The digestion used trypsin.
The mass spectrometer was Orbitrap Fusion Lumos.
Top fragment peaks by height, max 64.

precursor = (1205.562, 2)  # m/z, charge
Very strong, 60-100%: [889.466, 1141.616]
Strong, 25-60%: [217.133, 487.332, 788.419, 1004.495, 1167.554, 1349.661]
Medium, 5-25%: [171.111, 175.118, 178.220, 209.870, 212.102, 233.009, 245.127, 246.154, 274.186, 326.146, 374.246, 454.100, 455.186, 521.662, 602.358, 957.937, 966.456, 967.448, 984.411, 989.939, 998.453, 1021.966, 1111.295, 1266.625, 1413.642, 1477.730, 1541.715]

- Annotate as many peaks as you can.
  y1 (175.118), y2 (246.154), y3 (374.246), y4 (487.332), y5 (602.358), y7 (788.419), y8 (889.466), y9 (1004.495), y10 (1167.554), y11 (1266.625), y13 (1541.715), y17^2 (998.453), b2 (171.111), y12-64 (1349.661), y17-64^2 (966.456), y17-17^2 (989.939), internal PN (212.102), internal PF-28 (217.133), internal PF (245.127), internal PNN (326.146), internal PNNE (455.186)

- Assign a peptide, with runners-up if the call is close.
  AVPFPNNEQM[+15.9949]VYDTGEDLKAR, probability 0.99

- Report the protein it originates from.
  Hypothetical lipoprotein (Fjoh_2151, A5FHZ5), residues 363 to 383.

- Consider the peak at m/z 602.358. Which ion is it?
  The peak at m/z 602.358 is the ion y5, which here means the last 5 residues (DLKAR), charge 1+.

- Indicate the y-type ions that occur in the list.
  y1, y2, y3, y4, y5, y7, y8, y9, y10, y11, y13 and y17.